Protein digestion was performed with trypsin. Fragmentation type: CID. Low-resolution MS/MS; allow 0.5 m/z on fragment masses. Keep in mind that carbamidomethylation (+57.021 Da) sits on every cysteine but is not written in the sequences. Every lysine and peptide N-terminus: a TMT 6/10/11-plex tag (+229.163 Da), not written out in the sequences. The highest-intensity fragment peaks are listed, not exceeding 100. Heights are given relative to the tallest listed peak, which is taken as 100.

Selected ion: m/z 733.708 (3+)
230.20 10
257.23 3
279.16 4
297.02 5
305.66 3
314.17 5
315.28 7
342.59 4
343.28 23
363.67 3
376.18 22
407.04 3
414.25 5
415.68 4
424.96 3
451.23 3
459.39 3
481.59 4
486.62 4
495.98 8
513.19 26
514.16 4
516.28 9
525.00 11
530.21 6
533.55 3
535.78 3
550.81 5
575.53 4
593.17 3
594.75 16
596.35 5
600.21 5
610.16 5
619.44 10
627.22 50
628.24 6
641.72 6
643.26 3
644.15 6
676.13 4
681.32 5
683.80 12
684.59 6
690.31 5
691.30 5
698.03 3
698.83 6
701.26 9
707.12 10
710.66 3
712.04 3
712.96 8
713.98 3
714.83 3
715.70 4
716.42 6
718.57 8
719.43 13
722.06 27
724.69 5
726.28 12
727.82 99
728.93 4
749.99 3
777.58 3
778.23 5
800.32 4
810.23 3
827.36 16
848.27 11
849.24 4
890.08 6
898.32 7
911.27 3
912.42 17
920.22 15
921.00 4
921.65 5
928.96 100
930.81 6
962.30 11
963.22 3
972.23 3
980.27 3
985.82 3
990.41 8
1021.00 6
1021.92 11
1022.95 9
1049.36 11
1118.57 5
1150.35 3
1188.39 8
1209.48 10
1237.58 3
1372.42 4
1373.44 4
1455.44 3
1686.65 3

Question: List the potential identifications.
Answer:
#1 LPCTFNSCYTVNHK (high)

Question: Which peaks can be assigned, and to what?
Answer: {"y4++": 363.67, "y1+": 376.18, "y2+": 513.19, "y2+ isotope": 514.16, "b7-H2O++": 516.28, "b7++": 525.00, "b3+": 600.21, "y8++": 619.44, "y3+": 627.22, "y3+ isotope": 628.24, "y9++": 676.13, "b4+": 701.26, "y4+": 726.28, "p-H2O+++": 727.82, "y11++": 800.32, "y5+": 827.36, "b5+": 848.27, "b5+ isotope": 849.24, "b13++": 912.42, "y13++": 928.96, "b6+": 962.30, "b6+ isotope": 963.22, "y6+": 990.41, "b7+": 1049.36, "b8+": 1209.48, "y8+": 1237.58, "b9+": 1372.42, "b9+ isotope": 1373.44, "b12+": 1686.65}

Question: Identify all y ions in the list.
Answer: y1, y2, y3, y4, y5, y6, y8, y9, y11 and y13.

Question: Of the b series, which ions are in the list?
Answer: b3, b4, b5, b6, b7, b8, b9, b12 and b13.